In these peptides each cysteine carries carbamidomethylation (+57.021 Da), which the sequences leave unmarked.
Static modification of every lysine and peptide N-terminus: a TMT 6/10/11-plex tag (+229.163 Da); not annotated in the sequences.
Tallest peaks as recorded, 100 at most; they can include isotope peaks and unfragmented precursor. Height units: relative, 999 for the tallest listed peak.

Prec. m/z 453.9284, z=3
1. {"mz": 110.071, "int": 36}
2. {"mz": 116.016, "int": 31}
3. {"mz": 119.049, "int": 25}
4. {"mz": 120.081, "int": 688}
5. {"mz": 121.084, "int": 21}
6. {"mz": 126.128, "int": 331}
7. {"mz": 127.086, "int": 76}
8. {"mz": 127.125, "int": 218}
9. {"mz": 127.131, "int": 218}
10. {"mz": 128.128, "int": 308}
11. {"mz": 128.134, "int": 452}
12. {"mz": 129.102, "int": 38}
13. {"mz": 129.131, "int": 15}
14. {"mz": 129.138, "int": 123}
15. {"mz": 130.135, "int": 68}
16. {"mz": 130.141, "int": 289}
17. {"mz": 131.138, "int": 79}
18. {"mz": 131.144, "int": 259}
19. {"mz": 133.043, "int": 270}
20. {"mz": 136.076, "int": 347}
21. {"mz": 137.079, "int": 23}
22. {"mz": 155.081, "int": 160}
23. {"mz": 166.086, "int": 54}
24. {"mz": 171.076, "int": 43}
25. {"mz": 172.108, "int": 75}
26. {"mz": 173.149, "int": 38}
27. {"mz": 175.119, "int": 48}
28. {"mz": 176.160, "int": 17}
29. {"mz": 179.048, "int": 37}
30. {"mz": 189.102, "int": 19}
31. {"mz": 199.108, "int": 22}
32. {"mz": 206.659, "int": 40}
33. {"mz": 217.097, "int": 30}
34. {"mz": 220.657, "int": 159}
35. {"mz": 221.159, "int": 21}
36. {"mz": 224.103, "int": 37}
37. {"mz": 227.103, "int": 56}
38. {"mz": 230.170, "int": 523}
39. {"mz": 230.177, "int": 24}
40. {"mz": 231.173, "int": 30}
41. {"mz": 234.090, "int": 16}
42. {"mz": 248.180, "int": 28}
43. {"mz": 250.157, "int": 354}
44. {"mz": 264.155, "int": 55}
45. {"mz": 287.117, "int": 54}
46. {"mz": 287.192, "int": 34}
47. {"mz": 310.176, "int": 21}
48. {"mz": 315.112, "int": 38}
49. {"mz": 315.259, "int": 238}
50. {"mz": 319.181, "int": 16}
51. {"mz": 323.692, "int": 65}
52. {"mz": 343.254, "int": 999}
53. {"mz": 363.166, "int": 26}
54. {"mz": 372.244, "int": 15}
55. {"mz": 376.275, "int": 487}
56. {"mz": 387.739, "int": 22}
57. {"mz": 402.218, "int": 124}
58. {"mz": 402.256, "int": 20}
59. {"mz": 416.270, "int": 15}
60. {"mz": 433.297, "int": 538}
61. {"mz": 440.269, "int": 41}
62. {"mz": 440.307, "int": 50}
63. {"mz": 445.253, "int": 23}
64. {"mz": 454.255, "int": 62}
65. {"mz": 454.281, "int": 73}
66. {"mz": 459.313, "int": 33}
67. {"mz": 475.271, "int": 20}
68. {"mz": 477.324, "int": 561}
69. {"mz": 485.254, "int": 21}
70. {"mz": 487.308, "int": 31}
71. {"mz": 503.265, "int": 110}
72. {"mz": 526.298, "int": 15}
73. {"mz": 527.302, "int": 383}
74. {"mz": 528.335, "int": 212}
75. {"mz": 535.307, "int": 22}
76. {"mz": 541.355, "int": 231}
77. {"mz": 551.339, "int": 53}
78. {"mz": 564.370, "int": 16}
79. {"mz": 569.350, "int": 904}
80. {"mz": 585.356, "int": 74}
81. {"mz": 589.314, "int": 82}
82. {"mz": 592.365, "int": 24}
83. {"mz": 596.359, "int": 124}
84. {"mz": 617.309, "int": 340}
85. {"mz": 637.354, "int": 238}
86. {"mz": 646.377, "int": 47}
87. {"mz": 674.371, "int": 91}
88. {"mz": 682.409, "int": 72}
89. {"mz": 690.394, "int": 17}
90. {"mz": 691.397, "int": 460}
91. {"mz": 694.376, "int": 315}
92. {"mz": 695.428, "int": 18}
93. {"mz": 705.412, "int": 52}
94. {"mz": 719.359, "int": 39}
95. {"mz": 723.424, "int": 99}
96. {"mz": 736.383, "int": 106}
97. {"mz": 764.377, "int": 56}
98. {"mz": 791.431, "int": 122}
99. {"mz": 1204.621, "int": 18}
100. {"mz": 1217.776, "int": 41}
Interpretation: IPEPGCTK
Confidence: near certain
Other candidates: none found
Bond coverage: 7 of 7
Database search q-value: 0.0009
Species: Homo sapiens
Observed mass: 1358.763 Da
Order not fixed by the main ion series: none
Peak identities: y1 at 376.275; y2 at 477.324; y3 at 637.354; y3++ at 319.181; y4 at 694.376; y5 at 791.431; b1 at 343.254; b2 at 440.307; b3 at 569.350; b5 at 723.424; y2-H2O at 459.313; y3-H2O++ at 310.176; b3-H2O at 551.339; b5-H2O at 705.412; a1 at 315.259; a3 at 541.355; a5 at 695.428; int(PGC) at 315.112; imm. C(cam) at 133.043; tag ion at 230.170; reporter ion at 126.128; reporter ion at 127.125; reporter ion at 127.131; reporter ion at 128.128; reporter ion at 128.134; reporter ion at 129.131; reporter ion at 129.138; reporter ion at 130.135; reporter ion at 130.141; reporter ion at 131.138; reporter ion at 131.144; tag ion isotope at 231.173

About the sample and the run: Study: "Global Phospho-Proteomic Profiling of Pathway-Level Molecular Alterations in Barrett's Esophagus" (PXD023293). Origin (species): Homo sapiens. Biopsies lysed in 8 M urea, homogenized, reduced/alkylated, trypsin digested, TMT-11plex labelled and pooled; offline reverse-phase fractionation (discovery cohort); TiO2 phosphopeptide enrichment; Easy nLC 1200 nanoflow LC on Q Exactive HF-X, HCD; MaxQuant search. The sample: material: esophageal biopsy; multiplexed: Barrett's esophagus, paired adjacent normal and non-Barrett's control biopsies. Peptides were generated by digestion with trypsin. Instrument used: Q Exactive HF-X. Fragments with a clear isotope pattern were recalculated as singly charged ions.